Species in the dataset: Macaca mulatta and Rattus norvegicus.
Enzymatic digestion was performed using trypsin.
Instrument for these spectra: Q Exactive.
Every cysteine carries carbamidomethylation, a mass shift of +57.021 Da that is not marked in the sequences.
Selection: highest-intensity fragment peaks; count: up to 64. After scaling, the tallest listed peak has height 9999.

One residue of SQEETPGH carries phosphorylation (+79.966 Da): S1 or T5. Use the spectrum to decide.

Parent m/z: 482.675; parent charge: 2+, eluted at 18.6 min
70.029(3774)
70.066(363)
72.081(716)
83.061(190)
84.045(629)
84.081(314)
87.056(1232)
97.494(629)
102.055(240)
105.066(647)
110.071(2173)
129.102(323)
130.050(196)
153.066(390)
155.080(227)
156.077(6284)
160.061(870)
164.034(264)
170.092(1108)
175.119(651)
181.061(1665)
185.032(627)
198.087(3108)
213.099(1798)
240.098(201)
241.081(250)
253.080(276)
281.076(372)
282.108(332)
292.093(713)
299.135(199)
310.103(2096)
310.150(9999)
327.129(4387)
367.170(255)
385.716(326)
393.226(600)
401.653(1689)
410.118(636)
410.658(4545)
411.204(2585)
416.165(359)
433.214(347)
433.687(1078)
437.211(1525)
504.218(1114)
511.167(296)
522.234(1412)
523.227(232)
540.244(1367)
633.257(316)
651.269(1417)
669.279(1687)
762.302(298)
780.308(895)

Checked against y4 at 411.204, y5 at 540.244 and y6 at 669.279: S1 fits, no fit for T5. The position is S1, as in S(ph)QEETPGH.

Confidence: 99%
Peak labels: 70.07 -> Imm-P, 84.05 -> Imm-E-H2O, 102.06 -> Imm-E, 110.07 -> Imm-H, 155.08 -> int(PG), 156.08 -> y1, 198.09 -> b2-H3PO4, 213.10 -> y2, 310.15 -> y3, 327.13 -> b3-H3PO4, 411.20 -> y4, 433.69 -> p-H3PO4(2+), 522.23 -> y5-H2O, 540.24 -> y5, 651.27 -> y6-H2O, 669.28 -> y6, 780.31 -> y7-NH3